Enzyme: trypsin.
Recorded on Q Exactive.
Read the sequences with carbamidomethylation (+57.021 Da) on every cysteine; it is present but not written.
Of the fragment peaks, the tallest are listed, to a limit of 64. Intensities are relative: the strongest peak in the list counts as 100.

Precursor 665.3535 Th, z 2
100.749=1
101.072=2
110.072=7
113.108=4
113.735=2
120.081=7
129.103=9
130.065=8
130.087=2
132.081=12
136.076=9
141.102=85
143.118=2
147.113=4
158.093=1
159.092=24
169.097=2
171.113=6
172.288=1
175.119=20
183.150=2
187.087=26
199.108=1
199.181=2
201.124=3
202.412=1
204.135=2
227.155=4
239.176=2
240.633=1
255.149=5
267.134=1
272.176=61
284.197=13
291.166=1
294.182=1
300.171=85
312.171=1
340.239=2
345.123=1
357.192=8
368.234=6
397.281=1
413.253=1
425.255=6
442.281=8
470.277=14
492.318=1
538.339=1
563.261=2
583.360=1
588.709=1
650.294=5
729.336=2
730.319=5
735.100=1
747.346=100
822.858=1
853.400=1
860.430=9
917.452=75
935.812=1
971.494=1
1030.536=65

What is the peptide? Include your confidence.
LWIGLPSCVER
Confidence in the match: very high, 99%

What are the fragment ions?
175.119 y1 | 563.261 y4 | 650.294 y5 | 747.346 y6 | 860.430 y7 | 917.452 y8 | 1030.536 y9 | 300.171 b2 | 413.253 b3 | 470.277 b4 | 583.360 b5 | 158.093 y1-NH3 | 729.336 y6-H2O | 730.319 y6-NH3 | 272.176 a2 | 442.281 a4 | 143.118 internal IG-CO | 171.113 internal IG | 284.197 internal IGL | 345.123 internal PSC | 357.192 internal WIG | 159.092 immonium W

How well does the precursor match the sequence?
Theoretical m/z 665.3528; mass error +1.0 ppm.

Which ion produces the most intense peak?
That peak, m/z 747.346, is y6: the last 6 residues (PSCVER), charge 1+.